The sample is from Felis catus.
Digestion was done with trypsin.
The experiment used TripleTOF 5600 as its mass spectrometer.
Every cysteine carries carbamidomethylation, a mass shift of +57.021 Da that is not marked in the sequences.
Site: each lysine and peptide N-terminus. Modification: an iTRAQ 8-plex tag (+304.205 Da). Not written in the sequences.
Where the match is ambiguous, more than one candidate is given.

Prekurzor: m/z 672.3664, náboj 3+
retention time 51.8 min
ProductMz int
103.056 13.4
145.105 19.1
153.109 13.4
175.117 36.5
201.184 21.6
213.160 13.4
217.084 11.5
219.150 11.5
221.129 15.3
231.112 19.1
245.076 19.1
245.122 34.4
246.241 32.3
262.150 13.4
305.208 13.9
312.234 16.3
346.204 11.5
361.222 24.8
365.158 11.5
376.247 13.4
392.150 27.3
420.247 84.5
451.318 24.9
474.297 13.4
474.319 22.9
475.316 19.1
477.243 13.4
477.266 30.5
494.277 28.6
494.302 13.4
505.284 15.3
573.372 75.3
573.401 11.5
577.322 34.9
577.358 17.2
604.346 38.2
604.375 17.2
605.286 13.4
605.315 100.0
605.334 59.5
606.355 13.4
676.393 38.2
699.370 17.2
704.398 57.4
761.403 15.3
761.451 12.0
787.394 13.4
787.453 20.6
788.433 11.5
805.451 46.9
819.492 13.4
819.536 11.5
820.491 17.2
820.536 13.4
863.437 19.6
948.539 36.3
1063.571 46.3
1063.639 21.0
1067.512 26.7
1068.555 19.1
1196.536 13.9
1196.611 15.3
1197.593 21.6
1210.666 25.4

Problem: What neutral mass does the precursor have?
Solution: It is 2014.077 Da, since (m/z − 1.00728) × 3 gives that value.

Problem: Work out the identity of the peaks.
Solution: y1 = 175.117, internal-VL = 213.160, internal-DE = 245.076, y2-NH3 = 245.122, y2 = 262.150, y3 = 361.222, b1 = 420.247, y4 = 474.297, b2 = 477.266, y5 = 573.372, a3 = 577.322, b3 = 605.315, a4 = 676.393, b4 = 704.398, y13-NH3(2+) = 761.403, b5 = 805.451, y7 = 819.492, y8 = 948.539, y9 = 1063.571, b7 = 1067.512, y10 = 1210.666

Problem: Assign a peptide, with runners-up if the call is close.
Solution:
#1 DGQVTFDEFVVLVSR	near certain, 99%

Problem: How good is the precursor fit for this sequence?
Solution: The computed m/z is 672.3632; the error is therefore +4.7 ppm.

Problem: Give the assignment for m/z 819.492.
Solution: m/z 819.492 represents y7, namely the last 7 residues (FVVLVSR), charge 1+.

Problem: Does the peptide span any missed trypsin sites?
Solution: No missed cleavages.